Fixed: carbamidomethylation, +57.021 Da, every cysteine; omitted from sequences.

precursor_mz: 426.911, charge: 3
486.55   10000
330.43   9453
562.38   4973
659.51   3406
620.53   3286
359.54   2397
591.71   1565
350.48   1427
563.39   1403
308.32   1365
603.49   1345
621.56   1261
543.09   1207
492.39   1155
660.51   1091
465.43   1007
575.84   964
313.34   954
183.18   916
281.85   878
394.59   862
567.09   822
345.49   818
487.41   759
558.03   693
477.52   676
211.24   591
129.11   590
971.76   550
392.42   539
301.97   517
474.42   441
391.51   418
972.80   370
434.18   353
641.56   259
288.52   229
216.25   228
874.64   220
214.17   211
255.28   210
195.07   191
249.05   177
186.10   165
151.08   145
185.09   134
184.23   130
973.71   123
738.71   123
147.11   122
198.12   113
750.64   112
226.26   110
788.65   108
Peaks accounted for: 465.43: y5, 562.38: y6 +P, 281.85: y6²⁺, 659.51: y7 +P, 330.43: y7²⁺, 394.59: y8²⁺ +K, 874.64: y9 +S, 971.76: y10 +P, 486.55: y10²⁺, 543.09: y11²⁺ +I, 591.71: y12²⁺ +P, 308.32: b3 +PPI, 492.39: b5 +PS, 620.53: b6 +K, 359.54: b7²⁺ +P, 567.09: b12²⁺, 477.52: y10-H2O²⁺, 474.42: b5-H2O, 603.49: b6-NH3, 301.97: b6-H2O²⁺, 350.48: b7-H2O²⁺, 558.03: b12-H2O²⁺, 563.39: y6 iso1, 621.56: b6 iso1, 660.51: y7 iso1, 972.80: y10 iso1
Call: PPIPSKPPGGFGK
Conf.: confident
Chemical formula: C61H95N15O15 | Bonds covered: 9 of 12 | Neutral mass: 1277.711 Da | Order not fixed by the main ion series: G9-G12

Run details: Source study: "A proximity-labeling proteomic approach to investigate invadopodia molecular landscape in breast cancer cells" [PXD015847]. The origin of the sample is Homo sapiens. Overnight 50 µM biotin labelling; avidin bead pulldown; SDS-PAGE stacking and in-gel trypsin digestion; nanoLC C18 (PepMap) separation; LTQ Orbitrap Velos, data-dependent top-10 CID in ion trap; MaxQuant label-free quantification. Experimental condition: strain: MDA-MB-231; material: cells; extract: avidin pulldown of biotinylated proteins. The digestion used trypsin. Instrument for these spectra: LTQ Orbitrap Velos. Fragment m/z values are accurate only to about 0.5.